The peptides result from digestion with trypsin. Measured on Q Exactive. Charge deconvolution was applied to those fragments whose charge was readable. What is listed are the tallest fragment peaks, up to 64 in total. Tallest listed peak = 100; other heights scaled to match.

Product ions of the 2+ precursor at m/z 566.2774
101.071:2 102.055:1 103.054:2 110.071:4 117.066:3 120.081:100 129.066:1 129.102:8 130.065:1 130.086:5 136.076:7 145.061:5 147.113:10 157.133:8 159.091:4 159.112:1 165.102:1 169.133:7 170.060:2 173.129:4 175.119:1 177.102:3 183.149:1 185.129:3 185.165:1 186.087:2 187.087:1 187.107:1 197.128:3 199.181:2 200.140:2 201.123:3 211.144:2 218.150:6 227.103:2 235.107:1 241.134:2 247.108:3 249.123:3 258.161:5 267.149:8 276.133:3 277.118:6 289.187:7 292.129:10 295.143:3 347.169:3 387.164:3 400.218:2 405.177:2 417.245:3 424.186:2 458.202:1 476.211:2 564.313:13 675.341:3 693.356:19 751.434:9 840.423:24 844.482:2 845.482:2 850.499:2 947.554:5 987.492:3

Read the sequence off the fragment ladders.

For the precursor at m/z 566.2774 in charge state 2+, the neutral mass is 1130.540 Da.

y-ion series, C-terminus onward, starting at 19.018 (water plus a proton):
y1 147.113: +128.095 = K
y2 218.150: +71.037 = A
y3 289.187: +71.037 = A
y4 417.245: +128.058 = Q
y5 564.313: +147.068 = F
y6 693.356: +129.043 = E
y7 840.423: +147.067 = F
y8 987.492: +147.069 = F
Gap from the last y ion to MH+: 144.06 = a gap that fits G + S (order open)

b-ion series, N-terminus onward, starting at 1.007 (a proton):
b2 145.061: +144.054 = a gap that fits G + S (order open)
b3 292.129: +147.068 = F

Result: [144.054]FFEFQAAK, incomplete where a mass is shown.

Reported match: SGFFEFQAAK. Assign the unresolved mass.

SG accounts for the 144.054 gap (calc. 144.053).
Calculated mass 1130.540 Da; observed 1130.540 Da.

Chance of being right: 0.99
Assignments:
  147.113 y1
  218.150 y2
  289.187 y3
  417.245 y4
  564.313 y5
  693.356 y6
  840.423 y7
  987.492 y8
  145.061 b2
  292.129 b3
  129.102 y1-H2O
  130.086 y1-NH3
  200.140 y2-H2O
  201.123 y2-NH3
  400.218 y4-NH3
  675.341 y6-H2O
  117.066 a2
  249.123 int. FE-CO
  267.149 int. FF-CO
  276.133 int. FQ
  277.118 int. FE
  295.143 int. FF
  347.169 int. FQA
  387.164 int. EFQ-H2O
  405.177 int. EFQ
  424.186 int. FFE
  476.211 int. EFQA
  101.071 imm(Q)
  102.055 imm(E)
  120.081 imm(F)